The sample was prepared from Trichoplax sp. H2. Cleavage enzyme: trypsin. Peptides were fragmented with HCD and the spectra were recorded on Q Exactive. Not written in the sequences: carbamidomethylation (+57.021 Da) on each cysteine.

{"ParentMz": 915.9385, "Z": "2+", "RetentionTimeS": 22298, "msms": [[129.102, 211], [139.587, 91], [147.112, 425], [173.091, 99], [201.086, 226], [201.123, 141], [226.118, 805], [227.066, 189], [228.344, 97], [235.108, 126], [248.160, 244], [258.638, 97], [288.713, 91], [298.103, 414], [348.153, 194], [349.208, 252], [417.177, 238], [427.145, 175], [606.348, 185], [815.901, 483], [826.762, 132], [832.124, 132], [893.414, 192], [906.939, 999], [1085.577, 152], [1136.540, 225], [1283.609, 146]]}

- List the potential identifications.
  EAFSLFDKDGDGSITTK
Probability: 99%

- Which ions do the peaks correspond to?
  147.112 (y1), 248.160 (y2), 349.208 (y3), 606.348 (y6), 893.414 (y9), 1136.540 (y11), 1283.609 (y12), 815.901 (y15^2+), 201.086 (b2), 348.153 (b3), 129.102 (y1-18), 417.177 (b4-18), 173.091 (a2), 906.939 (parent-18^2+), 201.123 (int(SL)), 235.108 (int(FS))

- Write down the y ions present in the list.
  y1, y2, y3, y6, y9, y11, y12 and y15.

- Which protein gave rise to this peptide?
  Calmodulin (TRIADDRAFT_37105, B3RJX8, Trichoplax adhaerens), residues 15 to 31.